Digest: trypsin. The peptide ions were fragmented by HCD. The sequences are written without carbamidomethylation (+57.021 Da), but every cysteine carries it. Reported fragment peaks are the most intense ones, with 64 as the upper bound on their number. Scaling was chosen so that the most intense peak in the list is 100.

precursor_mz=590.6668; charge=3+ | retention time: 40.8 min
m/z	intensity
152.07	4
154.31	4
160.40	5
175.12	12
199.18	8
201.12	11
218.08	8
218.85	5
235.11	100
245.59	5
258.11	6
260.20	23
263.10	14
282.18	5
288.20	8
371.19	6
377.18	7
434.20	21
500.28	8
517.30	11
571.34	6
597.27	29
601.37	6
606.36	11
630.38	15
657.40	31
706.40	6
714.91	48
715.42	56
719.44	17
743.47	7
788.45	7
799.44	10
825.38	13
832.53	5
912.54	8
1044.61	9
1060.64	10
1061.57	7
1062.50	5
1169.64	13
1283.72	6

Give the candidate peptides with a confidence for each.
  ILLHELILDIYGSDR (very high)

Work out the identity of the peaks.
597.27 = y5, 434.20 = y4, 719.44 = b6, 825.38 = y7, 175.12 = y1, 606.36 = b5, 1060.64 = b9, 199.18 = a2, 377.18 = y3, 832.53 = b7

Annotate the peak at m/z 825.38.
The identity of the m/z 825.38 peak is y7: the last 7 residues (DIYGSDR), charge 1+.

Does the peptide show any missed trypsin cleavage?
It has none.